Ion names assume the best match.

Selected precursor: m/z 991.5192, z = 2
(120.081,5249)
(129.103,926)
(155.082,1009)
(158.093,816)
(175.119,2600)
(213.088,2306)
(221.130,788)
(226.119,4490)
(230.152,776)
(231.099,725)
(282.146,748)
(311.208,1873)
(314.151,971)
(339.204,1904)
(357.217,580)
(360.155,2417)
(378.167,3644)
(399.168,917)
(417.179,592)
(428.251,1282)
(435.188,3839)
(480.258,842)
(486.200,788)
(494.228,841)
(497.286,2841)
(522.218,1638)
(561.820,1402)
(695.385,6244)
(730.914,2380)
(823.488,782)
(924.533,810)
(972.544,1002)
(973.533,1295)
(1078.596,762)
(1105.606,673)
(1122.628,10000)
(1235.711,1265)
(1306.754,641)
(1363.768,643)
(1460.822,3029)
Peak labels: y1 +R = 175.119, y4 +PPQ = 497.286, y6 +PT = 695.385, y7 +K = 823.488, y8 +T = 924.533, y10 +PT = 1122.628, y10²⁺ = 561.820, y11 +L = 1235.711, y12 +A = 1306.754, y13 +G = 1363.768, y14 +P = 1460.822, y14²⁺ = 730.914, b2 +(ac)-ST = 231.099, b3 +F = 378.167, b4 +G = 435.188, b5 +S = 522.218, y1-NH3 = 158.093, y4-NH3 = 480.258, y10-NH3 = 1105.606, b2-H2O = 213.088, b3-H2O = 360.155, b4-H2O = 417.179, a5 = 494.228, int(PG) = 155.082, int(PQ) = 226.119, int(TK) = 230.152, int(PGAL) = 339.204, int(PTTK) = 428.251, Imm-F = 120.081
Possible identities:
- (ac)-STFGSPGALPTTKPTPPQR (99%)
Modified residues: acetylation on the N-terminus | Formula: C88H140N24O28 | Precursor mass error: -1.5 ppm | Backbone bonds with an ion: 13 of 18 | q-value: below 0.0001 | Protein's organism: Neurospora crassa | Neutral mass: 1981.024 Da

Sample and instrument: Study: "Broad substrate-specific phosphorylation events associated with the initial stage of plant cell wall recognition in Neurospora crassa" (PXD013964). The biological source of the sample is Neurospora crassa. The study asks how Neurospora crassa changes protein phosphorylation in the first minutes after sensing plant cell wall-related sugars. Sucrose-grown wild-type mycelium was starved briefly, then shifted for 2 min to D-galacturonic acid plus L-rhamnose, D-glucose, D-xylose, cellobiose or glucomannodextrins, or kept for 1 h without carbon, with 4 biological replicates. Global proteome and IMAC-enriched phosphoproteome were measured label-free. Experimental condition: strain: FGSC 2489; genotype: wild type; medium: Vogel's salts, pre-grown on 2% sucrose; treatment: cellobiose; dose: 0.5%; time: 2 minute. The protein sample was treated with trypsin for digestion. Spectra were acquired on Q Exactive.